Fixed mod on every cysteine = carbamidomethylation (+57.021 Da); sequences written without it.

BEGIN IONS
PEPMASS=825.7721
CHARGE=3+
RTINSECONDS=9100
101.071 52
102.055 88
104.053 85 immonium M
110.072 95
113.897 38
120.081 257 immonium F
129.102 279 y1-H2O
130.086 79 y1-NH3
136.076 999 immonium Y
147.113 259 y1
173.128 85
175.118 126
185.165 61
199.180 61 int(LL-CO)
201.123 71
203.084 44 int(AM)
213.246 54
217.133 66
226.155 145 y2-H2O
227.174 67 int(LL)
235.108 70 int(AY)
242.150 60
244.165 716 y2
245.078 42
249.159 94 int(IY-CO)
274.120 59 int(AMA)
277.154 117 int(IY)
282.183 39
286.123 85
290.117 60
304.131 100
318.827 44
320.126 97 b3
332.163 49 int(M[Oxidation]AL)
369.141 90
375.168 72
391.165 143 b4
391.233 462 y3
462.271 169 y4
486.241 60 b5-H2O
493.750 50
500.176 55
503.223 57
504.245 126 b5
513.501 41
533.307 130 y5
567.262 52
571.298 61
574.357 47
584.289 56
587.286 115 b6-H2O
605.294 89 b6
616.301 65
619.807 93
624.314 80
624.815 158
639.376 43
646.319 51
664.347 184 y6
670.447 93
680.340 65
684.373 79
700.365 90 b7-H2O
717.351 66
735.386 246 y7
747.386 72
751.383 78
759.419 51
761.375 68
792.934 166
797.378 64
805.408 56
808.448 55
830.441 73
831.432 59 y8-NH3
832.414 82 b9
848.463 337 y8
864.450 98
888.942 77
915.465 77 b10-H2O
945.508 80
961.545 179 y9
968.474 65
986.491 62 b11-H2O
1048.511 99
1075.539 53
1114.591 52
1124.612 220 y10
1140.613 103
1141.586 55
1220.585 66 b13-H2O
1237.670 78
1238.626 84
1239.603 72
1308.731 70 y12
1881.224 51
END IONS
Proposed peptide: ATM[Oxidation]ALTLGGTAYAIYLLAMAAFPK 99%
Modified residues: oxidation on M3
Calculated monoisotopic mass: 2474.2953 Da
Mass error: -0.3 ppm
Explained intensity: 61%
Backbone bonds with an ion: 16 of 23
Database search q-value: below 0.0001
Protein: Cytochrome c oxidase subunit 7A2, mitochondrial (Cox7a2, P48771)
Organism: Mus musculus
Neutral mass: 2474.294 Da
Order not fixed by the main ion series: A1-M3, L7-G9, T10-Y12, A13-I14

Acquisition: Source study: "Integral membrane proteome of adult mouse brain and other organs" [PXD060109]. Sample: Mus musculus. The sample: genotype: wild type; material: forebrain; extract: integral membrane fraction (carbonate-extracted); time: adult. Enzyme used for proteolysis: trypsin.